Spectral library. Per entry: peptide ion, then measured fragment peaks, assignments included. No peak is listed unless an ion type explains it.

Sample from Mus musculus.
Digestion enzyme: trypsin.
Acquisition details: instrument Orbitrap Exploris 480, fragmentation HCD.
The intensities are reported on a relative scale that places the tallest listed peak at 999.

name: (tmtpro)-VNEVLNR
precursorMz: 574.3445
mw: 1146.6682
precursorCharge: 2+
data:
  158.093: 64  # y1-NH3
  175.120: 185  # y1
  272.137: 17  # y2-NH3
  305.216: 100  # intact tag
  343.163: 19  # int(NEV)
  385.222: 40  # y3-NH3
  402.249: 999  # y3
  501.318: 31  # y4
  647.373: 32  # b3
  744.405: 16  # y6
  746.442: 169  # b4
Match probability: 0.90